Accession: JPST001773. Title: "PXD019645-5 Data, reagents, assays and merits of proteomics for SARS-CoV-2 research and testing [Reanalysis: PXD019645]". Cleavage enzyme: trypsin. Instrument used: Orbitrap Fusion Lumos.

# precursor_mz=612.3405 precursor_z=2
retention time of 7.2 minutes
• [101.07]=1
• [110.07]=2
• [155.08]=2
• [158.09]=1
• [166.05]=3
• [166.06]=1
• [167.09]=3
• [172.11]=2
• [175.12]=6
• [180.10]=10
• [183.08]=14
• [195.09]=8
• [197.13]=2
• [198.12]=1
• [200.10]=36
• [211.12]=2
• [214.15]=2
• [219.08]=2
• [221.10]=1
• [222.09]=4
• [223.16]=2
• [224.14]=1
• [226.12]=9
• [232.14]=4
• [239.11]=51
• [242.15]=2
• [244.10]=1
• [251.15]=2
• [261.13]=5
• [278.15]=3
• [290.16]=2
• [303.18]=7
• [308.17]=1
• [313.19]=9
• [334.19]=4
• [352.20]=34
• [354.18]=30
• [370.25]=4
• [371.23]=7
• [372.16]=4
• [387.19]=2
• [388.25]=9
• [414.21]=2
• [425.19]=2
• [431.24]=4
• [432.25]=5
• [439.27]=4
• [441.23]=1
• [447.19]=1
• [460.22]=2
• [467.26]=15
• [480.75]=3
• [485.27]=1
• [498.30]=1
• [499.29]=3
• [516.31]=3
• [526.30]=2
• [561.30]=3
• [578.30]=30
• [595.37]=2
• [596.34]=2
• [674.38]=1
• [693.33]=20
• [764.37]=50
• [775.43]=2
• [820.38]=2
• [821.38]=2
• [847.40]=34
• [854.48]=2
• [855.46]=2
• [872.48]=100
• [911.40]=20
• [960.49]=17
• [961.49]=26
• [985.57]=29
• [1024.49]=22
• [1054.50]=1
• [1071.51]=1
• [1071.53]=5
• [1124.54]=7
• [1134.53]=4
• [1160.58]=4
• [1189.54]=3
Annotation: 175.12 y1, 432.25 y4, 561.30 y5, 674.38 y6, 775.43 y7, 872.48 y8, 985.57 y9, 239.11 b2, 352.20 b3, 158.09 y1-NH3, 854.48 y8-H2O, 855.46 y8-NH3, 221.10 b2-H2O, 334.19 b3-H2O, 431.24 b4-H2O, 211.12 a2, 441.23 PTIE internal, 110.07 Imm-H
Proposed peptide: THLPTIESAVR
Probability correct: 0.99
Could also be: n/a
Modified residues: none; Elemental formula: C53H90N16O17; Calculated monoisotopic mass: 1222.6670 Da; Observed mass: 1222.666 Da
Looks chimeric with: AQLM[Oxidation]ADFQAGR, charge 2, m/z 612.30; its peaks: 200.10 b2, 232.14 y2, 303.18 y3, 313.19 b3, 460.22 b4, 578.30 y5, 693.33 y6, 764.37 y7, 911.40 y8, 1024.49 y9